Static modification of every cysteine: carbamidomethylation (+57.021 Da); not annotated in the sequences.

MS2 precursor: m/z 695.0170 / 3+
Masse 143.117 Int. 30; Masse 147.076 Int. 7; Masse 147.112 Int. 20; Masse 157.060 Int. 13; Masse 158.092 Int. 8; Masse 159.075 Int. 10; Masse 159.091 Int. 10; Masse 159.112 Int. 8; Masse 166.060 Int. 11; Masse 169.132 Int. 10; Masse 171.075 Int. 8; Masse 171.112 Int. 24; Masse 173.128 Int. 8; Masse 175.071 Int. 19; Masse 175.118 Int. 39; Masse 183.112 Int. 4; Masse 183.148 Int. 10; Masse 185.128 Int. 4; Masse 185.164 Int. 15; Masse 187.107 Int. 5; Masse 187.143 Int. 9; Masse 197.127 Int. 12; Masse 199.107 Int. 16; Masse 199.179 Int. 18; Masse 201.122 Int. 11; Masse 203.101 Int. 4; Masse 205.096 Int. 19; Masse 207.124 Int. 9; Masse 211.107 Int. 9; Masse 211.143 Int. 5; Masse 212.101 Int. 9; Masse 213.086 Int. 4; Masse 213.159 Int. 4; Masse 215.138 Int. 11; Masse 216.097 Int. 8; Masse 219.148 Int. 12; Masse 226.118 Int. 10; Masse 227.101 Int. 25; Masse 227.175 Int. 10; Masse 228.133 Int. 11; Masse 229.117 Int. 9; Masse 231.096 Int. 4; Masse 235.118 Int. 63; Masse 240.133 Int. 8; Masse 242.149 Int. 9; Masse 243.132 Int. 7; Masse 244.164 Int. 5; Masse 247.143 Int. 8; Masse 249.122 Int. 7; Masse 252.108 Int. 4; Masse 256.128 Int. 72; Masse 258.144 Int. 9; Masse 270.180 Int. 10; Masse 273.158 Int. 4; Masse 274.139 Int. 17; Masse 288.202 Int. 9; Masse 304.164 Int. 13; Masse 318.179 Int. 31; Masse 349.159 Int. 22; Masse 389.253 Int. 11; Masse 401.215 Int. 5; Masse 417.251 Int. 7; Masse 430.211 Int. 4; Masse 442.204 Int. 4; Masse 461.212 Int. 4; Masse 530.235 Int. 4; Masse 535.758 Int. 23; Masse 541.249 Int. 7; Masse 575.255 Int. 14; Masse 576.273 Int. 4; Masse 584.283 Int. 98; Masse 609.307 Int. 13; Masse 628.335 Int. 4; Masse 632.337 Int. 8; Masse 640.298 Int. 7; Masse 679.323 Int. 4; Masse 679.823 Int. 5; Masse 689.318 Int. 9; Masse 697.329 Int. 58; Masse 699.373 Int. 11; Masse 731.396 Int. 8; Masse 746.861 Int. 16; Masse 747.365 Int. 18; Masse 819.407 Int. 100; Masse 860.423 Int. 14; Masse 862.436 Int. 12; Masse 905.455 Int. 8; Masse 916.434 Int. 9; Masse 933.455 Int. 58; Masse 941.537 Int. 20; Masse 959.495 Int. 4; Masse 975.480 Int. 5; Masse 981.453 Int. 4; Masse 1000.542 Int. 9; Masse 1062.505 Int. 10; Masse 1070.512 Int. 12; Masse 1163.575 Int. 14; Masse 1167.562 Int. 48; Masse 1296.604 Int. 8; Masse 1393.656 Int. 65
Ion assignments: 175.118 (y1), 819.407 (y6), 933.455 (y7), 1070.512 (y8), 535.758 (y8++), 1167.562 (y9), 584.283 (y9++), 1296.604 (y10), 1393.656 (y11), 697.329 (y11++), 746.861 (y12++), 905.455 (y15++), 175.071 (b2), 274.139 (b3), 158.092 (y1-NH3), 916.434 (y7-NH3), 640.298 (y10-NH3++), 157.060 (b2-H2O), 256.128 (b3-H2O), 147.076 (a2), 143.117 (internal-GL-CO), 159.112 (internal-SV-CO), 169.132 (internal-VP-CO), 171.112 (internal-GL), 185.164 (internal-LV-CO), 187.107 (internal-SV), 197.127 (internal-VP), 199.107 (internal-PE-CO), 205.096 (internal-FG), 207.124 (internal-PH-CO), 212.101 (internal-NP), 213.159 (internal-LV), 219.148 (internal-VF-CO), 226.118 (internal-PQ), 227.101 (internal-PE), 235.118 (internal-PH), 247.143 (internal-VF), 252.108 (internal-HN), 270.180 (internal-GLV), 304.164 (internal-VFG), 318.179 (internal-FGL), 349.159 (internal-PHN), 417.251 (internal-VFGL), 461.212 (internal-PEPH), 575.255 (internal-PEPHN), 747.365 (y12++ isotope)
Possible identities:
- SSVFGLVPEPHNPQQYQR - 99%
Modified residues: none; Theoretical neutral mass: 2082.0283 Da; Mass error: +0.4 ppm; Explained intensity: 71%; Bonds covered: 10 of 17; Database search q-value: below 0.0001; Protein: WW domain-containing protein (PHATRDRAFT_40080, B7GAE9); Residues: 364-381; Species: Phaeodactylum tricornutum; Neutral mass: 2082.029 Da; Order taken from the database: F4-L6, P13-Q17
Another precursor seems to contribute: LLTEAYANLPER (2+), giving 227.175 (b2), 401.215 (y3), 628.335 (y5), 699.373 (y6), 862.436 (y7)

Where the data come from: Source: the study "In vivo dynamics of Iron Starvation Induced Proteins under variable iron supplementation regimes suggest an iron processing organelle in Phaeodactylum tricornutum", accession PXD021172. Sample species: Phaeodactylum tricornutum. The sample: material: cells. Enzyme used for proteolysis: trypsin. Instrument for these spectra: Q Exactive Plus.